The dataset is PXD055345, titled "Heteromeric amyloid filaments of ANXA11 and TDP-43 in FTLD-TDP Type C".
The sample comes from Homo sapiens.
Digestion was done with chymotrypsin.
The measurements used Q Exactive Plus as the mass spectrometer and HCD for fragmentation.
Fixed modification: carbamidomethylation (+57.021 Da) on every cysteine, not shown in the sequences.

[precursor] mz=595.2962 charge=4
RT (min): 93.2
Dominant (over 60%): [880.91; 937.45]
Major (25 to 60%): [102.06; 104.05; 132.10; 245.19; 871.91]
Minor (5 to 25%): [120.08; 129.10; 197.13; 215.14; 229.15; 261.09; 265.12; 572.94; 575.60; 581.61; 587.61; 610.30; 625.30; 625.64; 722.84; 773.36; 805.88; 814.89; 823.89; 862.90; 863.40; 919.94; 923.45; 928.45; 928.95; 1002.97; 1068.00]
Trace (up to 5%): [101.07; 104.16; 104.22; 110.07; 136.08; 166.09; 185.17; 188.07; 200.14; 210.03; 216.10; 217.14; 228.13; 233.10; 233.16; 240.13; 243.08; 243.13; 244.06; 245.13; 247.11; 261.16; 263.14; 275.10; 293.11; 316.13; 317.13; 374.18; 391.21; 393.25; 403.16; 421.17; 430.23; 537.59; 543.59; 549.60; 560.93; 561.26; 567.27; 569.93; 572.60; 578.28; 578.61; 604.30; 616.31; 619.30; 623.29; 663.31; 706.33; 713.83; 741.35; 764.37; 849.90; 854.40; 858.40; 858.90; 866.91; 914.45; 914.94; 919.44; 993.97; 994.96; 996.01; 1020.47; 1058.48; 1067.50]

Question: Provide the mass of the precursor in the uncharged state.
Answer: 2377.156 Da. Working: subtract the proton mass 1.00728 from the m/z, then multiply by 4.

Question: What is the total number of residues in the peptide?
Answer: Peptide length = 20 residues.

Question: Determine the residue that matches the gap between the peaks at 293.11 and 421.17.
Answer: Measured gap 128.06 versus residue mass 128.06: a match to glutamine (Q).

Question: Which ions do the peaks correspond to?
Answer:
132.10 → y1
245.19 → y2
293.11 → b2
421.17 → b3
663.31 → b5
1020.47 → b8
722.84 → b12^2
773.36 → b13^2
823.89 → b14^2
549.60 → b14^3
880.91 → b15^2
587.61 → b15^3
937.45 → b16^2
625.30 → b16^3
1002.97 → b17^2
1067.50 → b18^2
275.10 → b2-H2O
403.16 → b3-H2O
713.83 → b12-H2O^2
764.37 → b13-H2O^2
814.89 → b14-H2O^2
871.91 → b15-H2O^2
928.45 → b16-H2O^2
928.95 → b16-NH3^2
993.97 → b17-H2O^2
1058.48 → b18-H2O^2
102.06 → a1
265.12 → a2
197.13 → internal LT-H2O
200.14 → internal NI-CO
215.14 → internal LT
216.10 → internal TN
217.14 → internal IM-CO
228.13 → internal NI
233.10 → internal ME-CO
243.08 → internal ME-H2O
243.13 → internal EI
245.13 → internal IM
261.09 → internal ME
374.18 → internal IME
430.23 → internal LTTN
101.07 → immonium Q
104.05 → immonium M
110.07 → immonium H
136.08 → immonium Y
625.64 → b16^3 isotope
1068.00 → b18^2 isotope

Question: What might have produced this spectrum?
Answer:
* EYQKNNKDSHSLTTNIMEIL: 99%

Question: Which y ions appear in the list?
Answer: y1 and y2.

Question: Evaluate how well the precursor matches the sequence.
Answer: The computed m/z is 595.2969; the error is therefore -1.1 ppm.

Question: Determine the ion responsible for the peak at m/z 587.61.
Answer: What appears at m/z 587.61 is b15^3, namely the first 15 residues (EYQKNNKDSHSLTTN), charge 3+.

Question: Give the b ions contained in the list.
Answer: b2, b3, b5, b8, b12, b13, b14, b15, b16, b17 and b18.